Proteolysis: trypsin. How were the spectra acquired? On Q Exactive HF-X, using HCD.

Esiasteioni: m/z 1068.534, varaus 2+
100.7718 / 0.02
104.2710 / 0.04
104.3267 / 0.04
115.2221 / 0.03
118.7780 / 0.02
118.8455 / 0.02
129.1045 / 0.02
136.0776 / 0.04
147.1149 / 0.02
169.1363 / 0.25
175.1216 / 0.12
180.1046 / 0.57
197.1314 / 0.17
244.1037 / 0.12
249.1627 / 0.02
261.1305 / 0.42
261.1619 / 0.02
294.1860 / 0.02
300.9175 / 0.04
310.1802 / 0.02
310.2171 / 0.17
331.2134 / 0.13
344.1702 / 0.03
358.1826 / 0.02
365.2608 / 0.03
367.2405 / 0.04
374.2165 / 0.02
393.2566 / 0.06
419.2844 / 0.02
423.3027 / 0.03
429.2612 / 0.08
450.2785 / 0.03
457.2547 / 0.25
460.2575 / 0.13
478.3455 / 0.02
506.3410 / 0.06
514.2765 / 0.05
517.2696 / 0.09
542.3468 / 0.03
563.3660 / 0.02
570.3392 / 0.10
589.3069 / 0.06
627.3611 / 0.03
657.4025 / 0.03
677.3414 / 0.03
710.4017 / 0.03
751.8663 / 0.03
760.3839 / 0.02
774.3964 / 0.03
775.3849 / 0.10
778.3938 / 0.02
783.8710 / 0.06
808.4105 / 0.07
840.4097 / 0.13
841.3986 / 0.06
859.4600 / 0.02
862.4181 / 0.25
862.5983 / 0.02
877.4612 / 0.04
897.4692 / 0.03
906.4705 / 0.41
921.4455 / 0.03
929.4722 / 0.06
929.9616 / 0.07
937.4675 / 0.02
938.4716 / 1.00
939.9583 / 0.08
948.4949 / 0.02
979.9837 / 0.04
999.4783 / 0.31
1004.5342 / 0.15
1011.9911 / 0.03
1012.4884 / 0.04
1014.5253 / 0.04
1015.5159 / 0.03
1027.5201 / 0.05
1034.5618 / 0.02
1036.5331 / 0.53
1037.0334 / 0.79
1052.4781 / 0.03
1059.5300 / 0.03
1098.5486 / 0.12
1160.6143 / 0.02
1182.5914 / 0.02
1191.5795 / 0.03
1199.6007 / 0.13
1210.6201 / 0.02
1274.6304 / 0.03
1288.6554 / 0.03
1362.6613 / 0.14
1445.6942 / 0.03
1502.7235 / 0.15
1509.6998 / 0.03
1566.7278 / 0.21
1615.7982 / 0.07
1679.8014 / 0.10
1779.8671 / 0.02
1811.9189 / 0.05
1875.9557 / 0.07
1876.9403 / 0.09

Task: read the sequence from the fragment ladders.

Taking the precursor at m/z 1068.534 with its charge of 2+, we get a neutral mass of 2135.053 Da.

Take water plus a proton (19.018) as the start and read the y series from the C-terminus:
y1 175.1216: +156.1038 = R
y? 331.2134: +156.0918 = a gap, perhaps R, or G + V
y? 460.2575: +129.0441 = E
y? 589.3069: +129.0494 = E
y? 775.3849: +186.0780 = W
y? 862.4181: +87.0332 = S
y? 999.4783: +137.0602 = H
y? 1098.5486: +99.0703 = V
y? 1199.6007: +101.0521 = T
y? 1362.6613: +163.0606 = Y
y? 1509.6998: +147.0385 = M(+15.99)
y? 1566.7278: +57.0280 = G
y? 1679.8014: +113.0736 = L/I
Final y -> MH+: 456.26 = residues left unassigned

b ladder from the N-terminus, baseline proton = 1.007:
b2 261.1305: +260.1232 = a gap, perhaps L/I + M(+15.99), or P + Y
b3 358.1826: +97.0521 = P
b4 457.2547: +99.0721 = V
b5 570.3392: +113.0845 = L/I
b6 627.3611: +57.0219 = G
b7 774.3964: +147.0353 = M(+15.99)
b8 937.4675: +163.0711 = Y

Together the steps give [260.1232]PVLGM(ox)YTVHSWEE[156.0918]R, with each open stretch written as its mass. L is written for L/I.

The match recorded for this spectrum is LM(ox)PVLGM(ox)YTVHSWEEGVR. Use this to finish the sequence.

260.1232 = LM(ox) (calculated 260.119)
156.0918 = GV (calculated 156.090)
The peptide's calculated mass is 2135.018 Da.

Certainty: confident
Fragment ions:
ion	m/z
immonium Y	136.0776
y(1)	175.1216
b(2)-CH4SO	197.1314
b(2)	261.1305
b(3)-CH4SO	294.1860
PVL internal	310.2171
y(3)	331.2134
M(ox)PV internal	344.1702
b(3)	358.1826
PVLG internal	367.2405
b(4)-CH4SO	393.2566
a(4)	429.2612
b(4)	457.2547
y(4)	460.2575
b(5)-CH4SO	506.3410
PVLGM(ox) internal	514.2765
a(5)	542.3468
b(6)-CH4SO	563.3660
b(5)	570.3392
y(5)	589.3069
b(6)	627.3611
PVLGM(ox)Y internal	677.3414
b(7)-CH4SO	710.4017
y(13)-CH4SO^2	751.8663
b(7)	774.3964
y(6)	775.3849
y(13)^2	783.8710
y(14)-CH4SO^2	808.4105
y(14)^2	840.4097
y(7)	862.4181
y(16)-CH4SO^2	906.4705
y(16)-H2O^2	929.4722
y(16)-NH3^2	929.9616
b(8)	937.4675
y(16)^2	938.4716
y(17)-CH4SO^2	979.9837
y(8)	999.4783
y(17)^2	1011.9911
y(17)^2 isotope	1012.4884
p-CH4SO^2	1036.5331
p-CH4SO^2 isotope	1037.0334
p-H2O^2	1059.5300
y(9)	1098.5486
y(10)	1199.6007
y(11)	1362.6613
y(12)-CH4SO	1445.6942
y(13)-CH4SO	1502.7235
y(12)	1509.6998
y(13)	1566.7278
y(14)	1679.8014